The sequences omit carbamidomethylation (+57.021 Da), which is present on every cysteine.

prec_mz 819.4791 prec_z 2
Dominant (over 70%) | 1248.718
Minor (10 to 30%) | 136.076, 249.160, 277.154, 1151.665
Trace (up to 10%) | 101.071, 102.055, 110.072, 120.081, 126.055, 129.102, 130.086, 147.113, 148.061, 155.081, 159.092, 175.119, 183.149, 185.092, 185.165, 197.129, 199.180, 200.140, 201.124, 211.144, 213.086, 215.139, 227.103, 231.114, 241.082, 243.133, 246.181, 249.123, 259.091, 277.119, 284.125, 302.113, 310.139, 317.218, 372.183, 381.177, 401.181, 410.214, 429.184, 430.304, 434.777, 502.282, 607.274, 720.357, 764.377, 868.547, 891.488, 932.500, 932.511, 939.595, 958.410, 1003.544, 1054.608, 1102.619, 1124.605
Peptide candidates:
- YLLPPDAPELVLAVK: 0.99
Theoretical neutral mass: 1636.9440 Da | Precursor mass error: -0.2 ppm | Explained intensity: 75% | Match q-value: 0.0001 | Organism: Danio rerio | Observed mass: 1636.944 Da | Order not fixed by the main ion series: Y1-L2, P8-V11
Peaks accounted for: 102.06 = imm(E) | 129.10 = y1-H2O | 130.09 = y1-NH3 | 136.08 = imm(Y) | 147.11 = y1 | 183.15 = LP-CO internal | 185.09 = PD-CO internal | 211.14 = LP internal | 213.09 = PD internal | 215.14 = EL-CO internal | 227.10 = PE internal | 243.13 = EL internal | 246.18 = y2 | 249.16 = a2 | 277.15 = b2 | 284.13 = PDA internal | 310.14 = PPD internal | 317.22 = y3 | 381.18 = PPDA internal | 430.30 = y4 | 434.78 = y8^2+ | 607.27 = PPDAPE internal | 868.55 = y8 | 939.60 = y9 | 1054.61 = y10 | 1151.67 = y11 | 1248.72 = y12

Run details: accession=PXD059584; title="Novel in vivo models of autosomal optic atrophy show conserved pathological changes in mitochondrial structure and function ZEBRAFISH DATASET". Organism of origin: Danio rerio. Recorded for this sample: material: larval heads. Digestion of the proteins employed trypsin. For these measurements the instrument was Q Exactive. Fragment peaks have been charge-reduced to 1+ wherever their charge could be determined.